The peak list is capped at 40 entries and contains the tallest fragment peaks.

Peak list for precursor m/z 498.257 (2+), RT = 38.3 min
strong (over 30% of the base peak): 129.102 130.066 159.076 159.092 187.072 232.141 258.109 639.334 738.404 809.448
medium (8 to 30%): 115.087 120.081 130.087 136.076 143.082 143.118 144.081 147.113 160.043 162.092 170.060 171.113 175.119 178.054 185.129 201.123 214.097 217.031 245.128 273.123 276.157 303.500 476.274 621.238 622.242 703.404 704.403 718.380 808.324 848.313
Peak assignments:
147.113	y1 +K
276.157	y2 +E
476.274	y4 +SL
639.334	y5 +Y
738.404	y6 +V
809.448	y7 +A
187.072	b2 +DA
258.109	b3 +A
129.102	y1-18
130.087	y1-17
159.076	a2
115.087	AA-28 internal
143.082	AA internal
143.118	AV-28 internal
171.113	AV internal
201.123	SL internal
136.076	Y immonium
Possible peptides: {"DAAVYSLEK": "firm, 99%"}
Intensity explained: 58% | Bonds covered: 6 of 8 | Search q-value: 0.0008 | Measured neutral mass: 994.499 Da | Order not shown by the fragments: D1-A2, S6-L7

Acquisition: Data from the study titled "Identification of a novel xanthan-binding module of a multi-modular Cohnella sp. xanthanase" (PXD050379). Source species: Cohnella sp. The sample: strain: 56 VKM B-36720; genome: JAZDQE000000000; material: culture supernatant (secretome); extract: in-gel tryptic digest. Cleaved with trypsin. Spectra were acquired by HCD fragmentation; the instrument was Q Exactive HF.